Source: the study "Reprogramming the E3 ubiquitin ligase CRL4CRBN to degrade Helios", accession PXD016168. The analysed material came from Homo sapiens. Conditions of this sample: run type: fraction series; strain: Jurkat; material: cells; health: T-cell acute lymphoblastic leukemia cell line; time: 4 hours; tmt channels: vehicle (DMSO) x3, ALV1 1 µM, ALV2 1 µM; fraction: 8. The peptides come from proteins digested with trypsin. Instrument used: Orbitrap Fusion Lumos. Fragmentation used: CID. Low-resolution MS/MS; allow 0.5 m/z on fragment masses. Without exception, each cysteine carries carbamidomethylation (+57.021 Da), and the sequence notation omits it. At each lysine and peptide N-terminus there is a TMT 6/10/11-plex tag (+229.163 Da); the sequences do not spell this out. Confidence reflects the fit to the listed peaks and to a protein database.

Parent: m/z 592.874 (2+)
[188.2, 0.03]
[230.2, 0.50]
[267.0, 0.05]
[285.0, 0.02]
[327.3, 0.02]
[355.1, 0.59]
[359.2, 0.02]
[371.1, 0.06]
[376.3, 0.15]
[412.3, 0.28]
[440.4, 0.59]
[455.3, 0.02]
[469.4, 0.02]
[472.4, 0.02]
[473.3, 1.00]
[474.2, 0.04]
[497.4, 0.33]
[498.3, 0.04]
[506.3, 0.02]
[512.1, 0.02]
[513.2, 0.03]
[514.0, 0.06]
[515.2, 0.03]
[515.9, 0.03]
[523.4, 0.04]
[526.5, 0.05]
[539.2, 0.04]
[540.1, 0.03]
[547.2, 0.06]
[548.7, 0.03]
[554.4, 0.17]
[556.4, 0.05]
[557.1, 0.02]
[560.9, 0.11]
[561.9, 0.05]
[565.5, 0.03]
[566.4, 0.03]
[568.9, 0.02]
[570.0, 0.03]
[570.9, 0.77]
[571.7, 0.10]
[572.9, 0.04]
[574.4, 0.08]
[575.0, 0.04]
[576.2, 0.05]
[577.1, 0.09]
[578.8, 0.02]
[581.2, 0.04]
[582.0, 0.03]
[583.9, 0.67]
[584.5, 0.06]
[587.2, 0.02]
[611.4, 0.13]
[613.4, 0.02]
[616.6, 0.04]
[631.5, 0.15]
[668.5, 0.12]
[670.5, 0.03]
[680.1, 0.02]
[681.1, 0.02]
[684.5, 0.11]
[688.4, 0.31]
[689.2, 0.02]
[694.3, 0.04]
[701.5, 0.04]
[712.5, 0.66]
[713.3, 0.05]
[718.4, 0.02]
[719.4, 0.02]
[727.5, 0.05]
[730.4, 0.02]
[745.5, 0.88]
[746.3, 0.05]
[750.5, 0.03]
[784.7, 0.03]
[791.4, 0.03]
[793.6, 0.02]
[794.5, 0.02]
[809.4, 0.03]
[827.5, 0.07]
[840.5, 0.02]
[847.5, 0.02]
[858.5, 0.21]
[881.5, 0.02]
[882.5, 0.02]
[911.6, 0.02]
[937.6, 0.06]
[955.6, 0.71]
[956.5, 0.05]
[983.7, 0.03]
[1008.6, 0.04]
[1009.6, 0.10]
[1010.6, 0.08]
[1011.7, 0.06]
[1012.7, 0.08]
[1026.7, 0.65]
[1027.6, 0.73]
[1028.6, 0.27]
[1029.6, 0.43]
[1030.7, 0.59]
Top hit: PLGGGTPK (99%)
Elemental formula: C48[13C]8H95N11[15N]2O14
Explained intensity: 45%
Bond coverage: 7 of 7
Measured neutral mass: 1183.733 Da
Residues whose order the peaks leave open: none
Fragment assignments:
y(2) 473.3
y(6) 745.5
precursor-H2O^2 583.9
b(6) 712.5
b(2) 440.4
b(3) 497.4
y(5) 688.4
a(2) 412.3
y(7) 858.5
b(4) 554.4
y(1) 376.3
y(4) 631.5
b(5) 611.4
a(6) 684.5
y(3) 574.4
y(3)-H2O 556.4
b(6) iso1 713.3
y(6)-H2O 727.5
y(6) iso1 746.3
b(3) iso1 498.3
b(6)-H2O 694.3
y(2) iso1 474.2
b(7) 809.4
b(7)-H2O 791.4
y(5)-H2O 670.5
y(4)-H2O 613.4
y(5) iso1 689.2
y(7)-H2O 840.5
a(3) 469.4
b(1) 327.3